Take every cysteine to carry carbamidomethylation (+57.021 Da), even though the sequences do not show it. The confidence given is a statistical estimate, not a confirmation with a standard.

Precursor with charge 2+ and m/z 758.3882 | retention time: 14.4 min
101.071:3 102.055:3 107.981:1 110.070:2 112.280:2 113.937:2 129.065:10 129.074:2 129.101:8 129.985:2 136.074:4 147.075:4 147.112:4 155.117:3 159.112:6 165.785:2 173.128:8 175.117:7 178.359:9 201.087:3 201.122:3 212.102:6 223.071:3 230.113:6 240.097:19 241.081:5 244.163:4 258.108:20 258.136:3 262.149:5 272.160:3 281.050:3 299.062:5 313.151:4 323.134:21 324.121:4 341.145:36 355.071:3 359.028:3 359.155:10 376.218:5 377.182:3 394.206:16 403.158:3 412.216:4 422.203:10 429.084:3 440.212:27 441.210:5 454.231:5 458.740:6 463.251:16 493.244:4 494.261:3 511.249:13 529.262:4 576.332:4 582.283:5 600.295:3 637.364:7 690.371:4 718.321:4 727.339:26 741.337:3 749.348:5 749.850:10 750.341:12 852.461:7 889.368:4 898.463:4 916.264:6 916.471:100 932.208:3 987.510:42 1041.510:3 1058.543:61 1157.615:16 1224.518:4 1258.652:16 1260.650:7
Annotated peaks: 101.071 Q immonium, 102.055 a1, 129.101 y1-H2O, 147.112 y1, 173.128 int TV-CO, 201.122 int TV, 230.113 a2, 240.097 b2-H2O, 241.081 b2-NH3, 258.108 b2, 272.160 int TVA, 341.145 b3-H2O, 359.155 b3, 376.218 y3, 440.212 b4-H2O, 454.231 int PENI, 458.740 y8++, 463.251 y4, 494.261 y9++, 511.249 b5-H2O, 529.262 b5, 576.332 y5, 582.283 b6-H2O, 600.295 b6, 690.371 y6, 898.463 y8-H2O, 916.471 y8, 987.510 y9, 1041.510 y10-NH3, 1058.543 y10, 1157.615 y11, 1258.652 y12
Best candidate: EQTVAAPENISTQK (99%)
Modified residues: none
Formula: C63H106N18O25
Error: +2.8 ppm
Share of listed intensity explained: 63%
Organism: Homo sapiens
Measured neutral mass: 1514.762 Da
Stretches of unproven order: E1-Q2, P7-E8, T12-Q13

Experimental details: The specimen is from Homo sapiens. Sample conditions: material: sperm; extract: acid-extracted protamines, gel bands of protamine 1 and 2. The digestion used trypsin. Mass spectrometer: Orbitrap Fusion Lumos.